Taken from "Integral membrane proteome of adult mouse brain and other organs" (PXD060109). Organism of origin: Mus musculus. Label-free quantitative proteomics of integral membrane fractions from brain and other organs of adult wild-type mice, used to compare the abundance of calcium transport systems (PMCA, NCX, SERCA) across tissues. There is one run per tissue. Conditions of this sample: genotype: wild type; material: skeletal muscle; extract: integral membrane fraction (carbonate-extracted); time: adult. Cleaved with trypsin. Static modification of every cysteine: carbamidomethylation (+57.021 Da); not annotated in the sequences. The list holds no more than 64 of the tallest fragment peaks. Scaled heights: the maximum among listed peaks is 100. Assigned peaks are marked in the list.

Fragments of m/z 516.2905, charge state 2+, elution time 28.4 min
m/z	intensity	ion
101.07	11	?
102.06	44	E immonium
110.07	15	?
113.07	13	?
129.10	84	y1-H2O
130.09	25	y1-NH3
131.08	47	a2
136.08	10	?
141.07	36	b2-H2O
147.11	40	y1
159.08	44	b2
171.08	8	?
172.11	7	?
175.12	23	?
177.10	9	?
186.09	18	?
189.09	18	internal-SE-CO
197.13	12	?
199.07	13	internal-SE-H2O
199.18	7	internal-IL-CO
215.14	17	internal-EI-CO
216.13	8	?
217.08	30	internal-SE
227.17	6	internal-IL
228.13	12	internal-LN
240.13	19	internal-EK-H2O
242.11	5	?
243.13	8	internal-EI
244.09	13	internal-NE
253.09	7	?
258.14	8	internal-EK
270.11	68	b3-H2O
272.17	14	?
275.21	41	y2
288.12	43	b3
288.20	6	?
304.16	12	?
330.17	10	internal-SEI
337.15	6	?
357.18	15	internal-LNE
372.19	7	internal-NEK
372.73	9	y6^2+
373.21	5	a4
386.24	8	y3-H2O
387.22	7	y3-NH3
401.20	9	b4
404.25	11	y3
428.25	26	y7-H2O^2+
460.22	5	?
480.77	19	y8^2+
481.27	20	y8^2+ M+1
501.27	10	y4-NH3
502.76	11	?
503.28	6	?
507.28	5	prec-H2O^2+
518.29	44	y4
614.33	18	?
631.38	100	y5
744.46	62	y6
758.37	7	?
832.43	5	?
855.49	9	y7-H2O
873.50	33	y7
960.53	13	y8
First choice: ASEILNEKK
Chance of being right: 0.99
Alternatives: none in contention
Modifications: none; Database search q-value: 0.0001; From protein: Nebulin (Neb, A0A571BF58); Position in protein: 970-978; Organism: Mus musculus; Measured neutral mass: 1030.566 Da; Order taken from the database: none